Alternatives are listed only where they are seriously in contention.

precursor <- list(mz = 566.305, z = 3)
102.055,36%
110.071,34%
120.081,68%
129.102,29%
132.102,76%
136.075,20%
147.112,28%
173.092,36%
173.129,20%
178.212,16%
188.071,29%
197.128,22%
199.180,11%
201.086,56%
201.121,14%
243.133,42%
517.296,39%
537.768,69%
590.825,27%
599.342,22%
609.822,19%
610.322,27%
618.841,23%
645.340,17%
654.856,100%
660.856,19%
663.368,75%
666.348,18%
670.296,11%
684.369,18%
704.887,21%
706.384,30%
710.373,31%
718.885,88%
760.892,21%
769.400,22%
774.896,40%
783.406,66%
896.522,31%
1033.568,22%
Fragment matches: 132.102 y1, 201.086 b2, 684.369 b6, 896.522 b8, 1033.568 b9, 517.296 b9++, 590.825 b10++, 654.856 b11++, 718.885 b12++, 783.406 b13++, 243.133 y2-H2O, 666.348 b6-H2O, 710.373 b12-NH3++, 774.896 b13-NH3++, 173.092 a2, 102.055 imm. E, 110.071 imm. H, 120.081 imm. F
Proposed sequence: AELNKQIVHFQQEL
Assignment confidence: 0.99
Elemental formula: C76H121N21O23
Monoisotopic mass: 1695.8944 Da
Explained intensity: 59%
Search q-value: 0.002
Precursor neutral mass: 1695.893 Da
Cleavage: one end was not made by the enzyme

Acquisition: Sample conditions: run type: standard; material: synthetic tryptic peptide pool. Peptides were fragmented with HCD and the spectra were recorded on Orbitrap Fusion ETD. The peptides are synthetic standards.